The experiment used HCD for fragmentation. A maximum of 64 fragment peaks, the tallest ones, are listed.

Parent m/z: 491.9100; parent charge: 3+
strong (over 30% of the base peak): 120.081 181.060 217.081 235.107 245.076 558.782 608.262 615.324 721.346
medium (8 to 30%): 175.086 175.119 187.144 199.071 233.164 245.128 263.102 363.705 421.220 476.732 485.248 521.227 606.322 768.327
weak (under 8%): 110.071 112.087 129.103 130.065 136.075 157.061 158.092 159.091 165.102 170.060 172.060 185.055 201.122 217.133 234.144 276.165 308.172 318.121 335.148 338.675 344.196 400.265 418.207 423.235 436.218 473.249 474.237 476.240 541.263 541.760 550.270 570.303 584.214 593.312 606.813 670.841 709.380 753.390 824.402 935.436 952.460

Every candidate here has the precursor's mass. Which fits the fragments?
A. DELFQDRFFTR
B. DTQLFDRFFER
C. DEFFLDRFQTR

Selected: A, DELFQDRFFTR.

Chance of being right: 99%
Assigned peaks: 175.119 y1; 276.165 y2; 423.235 y3; 570.303 y4; 363.705 y5^2; 421.220 y6^2; 485.248 y7^2; 558.782 y8^2; 615.324 y9^2; 245.076 b2; 158.092 y1-NH3; 709.380 y5-NH3; 824.402 y6-NH3; 952.460 y7-NH3; 476.240 y7-H2O^2; 476.732 y7-NH3^2; 550.270 y8-NH3^2; 606.322 y9-H2O^2; 606.813 y9-NH3^2; 670.841 y10-H2O^2; 217.081 a2; 112.087 imm. R-NH3; 120.081 imm. F